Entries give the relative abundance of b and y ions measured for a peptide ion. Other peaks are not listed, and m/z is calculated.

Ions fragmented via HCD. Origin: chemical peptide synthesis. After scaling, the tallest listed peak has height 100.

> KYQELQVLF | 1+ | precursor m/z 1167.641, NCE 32
292.166	20	b2
420.224	40	b3
549.267	59	b4
662.351	100	b5
790.409	90	b6
889.478	77	b7
1002.562	34	b8

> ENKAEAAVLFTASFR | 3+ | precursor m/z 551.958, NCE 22
175.119	2	y1
291.156	7	y5 2+
322.187	6	y2
357.674	14	b7 2+
364.690	31	y6 2+
372.188	1	b3
407.209	45	b8 2+
409.219	27	y3
421.232	14	y7 2+
443.225	1	b4
463.751	41	b9 2+
470.766	4	y8 2+
480.257	55	y4
537.285	19	b10 2+
572.267	2	b5
581.304	96	y5
587.809	12	b11 2+
643.305	3	b6
714.342	26	b7
728.373	100	y6
813.410	50	b8
841.457	26	y7
926.494	23	b9
940.525	2	y8
1073.563	2	b10

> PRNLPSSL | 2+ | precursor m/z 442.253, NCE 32
132.102	60	y1
219.134	48	y2
241.148	18	b4 2+
254.161	10	b2
289.674	17	b5 2+
306.166	3	y3
333.190	7	b6 2+
368.204	32	b3
403.219	14	y4
481.288	100	b4
578.341	3	b5
665.373	41	b6
752.405	24	b7
786.447	2	y7

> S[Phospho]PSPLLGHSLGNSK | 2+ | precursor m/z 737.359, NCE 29
147.113	7	y1
234.145	10	y2
265.058	23	b2
348.188	4	y3
352.090	16	b3
405.209	12	y4
456.749	3	y9 2+
513.291	3	y10 2+
518.293	7	y5
561.817	100	y11 2+
562.227	5	b5
605.325	56	y6
653.859	61	y13 2+
664.306	2	b13 2+
742.384	14	y7
799.406	45	y8
869.392	3	b8
912.490	30	y9
1025.574	6	y10
1122.627	59	y11
1209.659	5	y12
1240.572	2	b12
1327.604	4	b13